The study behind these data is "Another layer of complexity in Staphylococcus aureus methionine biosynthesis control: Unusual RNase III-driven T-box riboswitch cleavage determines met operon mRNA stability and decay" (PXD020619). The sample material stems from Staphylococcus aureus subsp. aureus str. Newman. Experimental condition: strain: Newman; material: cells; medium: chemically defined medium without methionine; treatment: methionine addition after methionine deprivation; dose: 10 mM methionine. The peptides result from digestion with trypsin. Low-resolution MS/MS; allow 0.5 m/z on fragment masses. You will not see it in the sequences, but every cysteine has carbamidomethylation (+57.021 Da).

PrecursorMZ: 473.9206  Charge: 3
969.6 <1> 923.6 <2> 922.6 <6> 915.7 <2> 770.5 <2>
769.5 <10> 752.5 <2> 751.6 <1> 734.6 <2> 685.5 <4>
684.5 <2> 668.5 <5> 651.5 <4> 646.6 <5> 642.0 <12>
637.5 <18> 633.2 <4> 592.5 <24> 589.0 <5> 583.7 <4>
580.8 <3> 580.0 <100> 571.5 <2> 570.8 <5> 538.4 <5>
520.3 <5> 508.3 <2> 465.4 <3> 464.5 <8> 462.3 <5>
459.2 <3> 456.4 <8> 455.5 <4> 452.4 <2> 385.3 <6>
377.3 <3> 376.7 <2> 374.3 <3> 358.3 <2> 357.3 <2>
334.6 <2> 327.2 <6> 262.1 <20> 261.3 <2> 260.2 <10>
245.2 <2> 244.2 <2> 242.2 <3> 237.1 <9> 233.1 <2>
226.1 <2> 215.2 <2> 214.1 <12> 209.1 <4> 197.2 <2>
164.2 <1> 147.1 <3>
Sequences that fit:
* HVLTSITYKDDK (0.99)
Modifications: none
Elemental formula: C63H102N16O21
Monoisotopic mass: 1418.7405 Da
Precursor error: -0.4 ppm
Backbone bonds with an ion: 10 of 11
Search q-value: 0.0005
Source protein: Uncharacterized protein (NWMN_2356, A0A0H3KIQ0)
Protein positions: 37-48
Species: Staphylococcus aureus
Order taken from the database: L3-T4
Fragment ions:
* 147.1 = y1
* 209.1 = a2
* 237.1 = b2
* 245.2 = y2-NH3
* 262.1 = y2
* 377.3 = y3
* 385.3 = y6^2
* 520.3 = b5-H2O
* 538.4 = b5
* 580.0 = b10^2
* 592.5 = y10^2
* 637.5 = b11^2
* 642.0 = y11^2
* 651.5 = b6
* 668.5 = y5
* 752.5 = b7
* 769.5 = y6
* 770.5 = y6 isotope
* 915.7 = b8
* 969.6 = y8